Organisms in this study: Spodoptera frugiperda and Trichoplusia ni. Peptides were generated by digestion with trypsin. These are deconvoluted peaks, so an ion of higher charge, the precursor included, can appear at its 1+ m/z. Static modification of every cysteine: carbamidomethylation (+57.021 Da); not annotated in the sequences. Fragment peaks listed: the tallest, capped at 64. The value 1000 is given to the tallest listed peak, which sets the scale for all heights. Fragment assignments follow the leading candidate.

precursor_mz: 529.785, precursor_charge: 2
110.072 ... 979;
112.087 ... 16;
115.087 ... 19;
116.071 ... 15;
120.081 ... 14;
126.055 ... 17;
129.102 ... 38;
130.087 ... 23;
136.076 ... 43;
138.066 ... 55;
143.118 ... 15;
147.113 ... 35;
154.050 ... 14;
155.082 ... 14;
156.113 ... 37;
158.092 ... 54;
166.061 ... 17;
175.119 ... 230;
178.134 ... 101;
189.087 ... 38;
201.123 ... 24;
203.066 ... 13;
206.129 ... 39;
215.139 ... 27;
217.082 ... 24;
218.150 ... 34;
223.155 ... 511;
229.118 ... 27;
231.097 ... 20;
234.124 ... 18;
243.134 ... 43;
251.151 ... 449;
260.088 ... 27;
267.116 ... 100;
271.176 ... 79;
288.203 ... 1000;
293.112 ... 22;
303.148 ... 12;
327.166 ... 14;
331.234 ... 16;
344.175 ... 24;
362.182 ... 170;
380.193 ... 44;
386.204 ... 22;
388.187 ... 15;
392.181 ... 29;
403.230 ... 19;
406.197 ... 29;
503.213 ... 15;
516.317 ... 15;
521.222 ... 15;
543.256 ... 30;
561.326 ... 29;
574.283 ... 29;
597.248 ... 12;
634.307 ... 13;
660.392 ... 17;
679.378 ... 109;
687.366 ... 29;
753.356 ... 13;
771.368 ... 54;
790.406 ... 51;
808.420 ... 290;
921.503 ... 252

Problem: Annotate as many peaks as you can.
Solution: y1 (175.119); y2 (288.203); y3 (403.230); y4 (516.317); y5 (679.378); y6 (808.420); y7 (921.503); b2 (251.151); b3 (380.193); b4 (543.256); b6 (771.368); y1-NH3 (158.092); y2-NH3 (271.176); y3-NH3 (386.204); y6-H2O (790.406); b3-H2O (362.182); b6-H2O (753.356); a2 (223.155); int. LD-CO (201.123); int. LE-CO (215.139); int. LD (229.118); int. LE (243.134); int. EY (293.112); int. LEY-H2O (388.187); int. YLD (392.181); int. LEY (406.197); int. EYLD (521.222); imm H (110.072); imm R-NH3 (112.087); imm Y (136.076)

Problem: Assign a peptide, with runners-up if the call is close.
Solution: {"HLEYLDLR": 0.99}

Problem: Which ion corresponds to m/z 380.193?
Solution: m/z 380.193 represents b3, namely the first 3 residues (HLE), charge 1+.